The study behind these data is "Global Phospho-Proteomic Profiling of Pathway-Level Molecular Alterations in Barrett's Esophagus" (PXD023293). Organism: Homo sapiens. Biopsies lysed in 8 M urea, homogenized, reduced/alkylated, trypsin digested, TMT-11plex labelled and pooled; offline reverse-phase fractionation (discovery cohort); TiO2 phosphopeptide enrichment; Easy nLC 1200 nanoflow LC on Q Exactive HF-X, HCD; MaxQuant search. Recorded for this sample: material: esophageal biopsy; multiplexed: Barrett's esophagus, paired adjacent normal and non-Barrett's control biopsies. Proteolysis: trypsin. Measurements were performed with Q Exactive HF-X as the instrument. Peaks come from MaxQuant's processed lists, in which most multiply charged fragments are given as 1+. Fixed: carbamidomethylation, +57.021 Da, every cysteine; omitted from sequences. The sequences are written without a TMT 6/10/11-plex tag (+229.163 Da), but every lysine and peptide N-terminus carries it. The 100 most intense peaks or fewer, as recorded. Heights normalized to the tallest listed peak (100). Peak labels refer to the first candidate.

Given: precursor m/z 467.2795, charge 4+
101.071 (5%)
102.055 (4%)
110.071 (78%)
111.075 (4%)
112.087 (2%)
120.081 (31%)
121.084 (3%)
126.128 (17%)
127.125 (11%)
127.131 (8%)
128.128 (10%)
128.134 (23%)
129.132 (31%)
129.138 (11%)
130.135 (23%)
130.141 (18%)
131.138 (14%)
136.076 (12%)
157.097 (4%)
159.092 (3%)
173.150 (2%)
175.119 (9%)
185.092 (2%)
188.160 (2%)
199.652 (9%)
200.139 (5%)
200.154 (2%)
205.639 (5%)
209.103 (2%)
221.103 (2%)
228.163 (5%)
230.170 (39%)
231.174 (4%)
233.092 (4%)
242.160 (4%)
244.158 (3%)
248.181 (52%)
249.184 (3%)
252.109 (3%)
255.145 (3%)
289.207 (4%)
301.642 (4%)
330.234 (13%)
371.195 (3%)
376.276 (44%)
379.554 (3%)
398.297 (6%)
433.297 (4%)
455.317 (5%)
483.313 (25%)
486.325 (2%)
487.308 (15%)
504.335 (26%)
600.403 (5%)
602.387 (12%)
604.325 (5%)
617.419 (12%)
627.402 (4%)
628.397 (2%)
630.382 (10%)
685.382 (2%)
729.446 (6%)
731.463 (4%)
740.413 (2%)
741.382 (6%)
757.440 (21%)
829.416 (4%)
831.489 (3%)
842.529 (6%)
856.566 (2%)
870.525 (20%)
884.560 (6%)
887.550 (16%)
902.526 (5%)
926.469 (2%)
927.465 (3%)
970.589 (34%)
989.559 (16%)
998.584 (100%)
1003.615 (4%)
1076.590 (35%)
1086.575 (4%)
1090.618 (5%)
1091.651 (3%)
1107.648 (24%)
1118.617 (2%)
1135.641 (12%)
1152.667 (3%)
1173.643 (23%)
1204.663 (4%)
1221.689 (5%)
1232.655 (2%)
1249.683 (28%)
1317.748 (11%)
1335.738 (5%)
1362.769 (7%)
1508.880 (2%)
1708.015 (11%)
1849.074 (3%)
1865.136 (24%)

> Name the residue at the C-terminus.
It is lysine (K).

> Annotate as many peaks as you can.
m/z 101.071: imm Q
m/z 102.055: imm E
m/z 110.071: imm H
m/z 111.075: imm H isotope
m/z 112.087: imm R-NH3
m/z 126.128: reporter
m/z 127.125: reporter
m/z 127.131: reporter
m/z 128.128: reporter
m/z 128.134: reporter
m/z 129.132: reporter
m/z 129.138: reporter
m/z 130.135: reporter
m/z 130.141: reporter
m/z 131.138: reporter
m/z 230.170: tag ion
m/z 231.174: tag ion isotope
m/z 244.158: y2-NH3++
m/z 371.195: internal ELQ
m/z 376.276: y1+
m/z 486.325: y2-H2O+
m/z 487.308: y2-NH3+
m/z 504.335: y2+
m/z 600.403: a3+
m/z 617.419: y3+
m/z 628.397: b3+
m/z 729.446: a4+
m/z 731.463: y4+
m/z 740.413: b4-NH3+
m/z 757.440: b4+
m/z 842.529: a5+
m/z 870.525: b5+
m/z 970.589: a6+
m/z 998.584: b6+
m/z 1107.648: a7+
m/z 1118.617: b7-NH3+
m/z 1135.641: b7+
m/z 1221.689: y8-NH3+
m/z 1232.655: b8-NH3+
m/z 1249.683: b8+
m/z 1362.769: b9+

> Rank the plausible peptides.
* RIEELQHNLQK [0.99]

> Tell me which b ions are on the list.
b3, b4, b5, b6, b7, b8 and b9.

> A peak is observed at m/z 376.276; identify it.
The ion y1+ gives the peak at m/z 376.276; it corresponds to the last residue (K), charge 1+.